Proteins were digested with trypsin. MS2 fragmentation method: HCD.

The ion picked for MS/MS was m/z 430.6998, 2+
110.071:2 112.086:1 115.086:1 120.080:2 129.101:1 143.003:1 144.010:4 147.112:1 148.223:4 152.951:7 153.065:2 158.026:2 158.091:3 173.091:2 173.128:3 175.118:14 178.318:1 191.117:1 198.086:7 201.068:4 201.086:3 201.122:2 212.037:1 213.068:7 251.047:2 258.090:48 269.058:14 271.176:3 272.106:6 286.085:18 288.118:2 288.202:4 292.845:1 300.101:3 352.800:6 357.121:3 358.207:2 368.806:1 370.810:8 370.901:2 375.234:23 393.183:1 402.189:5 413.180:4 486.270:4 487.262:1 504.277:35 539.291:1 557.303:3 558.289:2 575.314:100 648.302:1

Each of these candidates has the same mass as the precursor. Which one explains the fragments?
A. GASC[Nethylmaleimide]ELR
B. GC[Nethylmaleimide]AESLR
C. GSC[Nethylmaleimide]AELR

It's B: GC[Nethylmaleimide]AESLR. Compare the matched b and y ions: 3 for A, 8 for B and 3 for C.

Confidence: 0.99
Peak labels: 112.086 R-NH3 immonium; 158.091 y1-NH3; 173.091 internal AE-CO; 173.128 internal SL-CO; 175.118 y1; 201.086 internal AE; 201.122 internal SL; 258.090 a2; 271.176 y2-NH3; 272.106 internal C[Nethylmaleimide]A-CO; 286.085 b2; 288.118 internal AES; 288.202 y2; 300.101 internal C[Nethylmaleimide]A; 357.121 b3; 358.207 y3-NH3; 375.234 y3; 393.183 y6-H2O 2+; 402.189 y6 2+; 486.270 y4-H2O; 504.277 y4; 557.303 y5-H2O; 558.289 y5-NH3; 575.314 y5